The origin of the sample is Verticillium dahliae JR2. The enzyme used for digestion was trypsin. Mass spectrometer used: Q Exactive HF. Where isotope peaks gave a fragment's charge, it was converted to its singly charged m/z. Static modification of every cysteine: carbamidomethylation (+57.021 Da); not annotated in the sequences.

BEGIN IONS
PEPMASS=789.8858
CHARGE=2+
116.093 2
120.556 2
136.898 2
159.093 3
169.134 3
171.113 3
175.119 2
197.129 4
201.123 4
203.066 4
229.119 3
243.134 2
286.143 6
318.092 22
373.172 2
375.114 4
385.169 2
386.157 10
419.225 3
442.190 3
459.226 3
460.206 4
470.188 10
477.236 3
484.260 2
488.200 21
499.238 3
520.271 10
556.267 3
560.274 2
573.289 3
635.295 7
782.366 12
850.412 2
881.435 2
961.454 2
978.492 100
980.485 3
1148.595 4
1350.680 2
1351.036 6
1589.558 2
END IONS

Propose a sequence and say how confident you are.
{"SDDLGIPVFDTNTGK": "99%"}

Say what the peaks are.
internal-PV-CO	169.134
internal-LG	171.113
internal-PV	197.129
internal-DL-CO	201.123
b2	203.066
internal-DL	229.119
b3	318.092
y4	419.225
internal-PVFD	459.226
a5	460.206
b5-H2O	470.188
b5	488.200
y5	520.271
internal-PVFDT	560.274
y6	635.295
y7	782.366
y8	881.435
y9-NH3	961.454
y9	978.492
y11	1148.595

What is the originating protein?
Fatty acid synthase subunit beta (VDGE_00631, A0A444S966), residues 514 to 528 (shared; other genes: 1).

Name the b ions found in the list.
b2, b3 and b5.

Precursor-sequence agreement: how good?
We calculate m/z 789.8859, so the error is -0.2 ppm.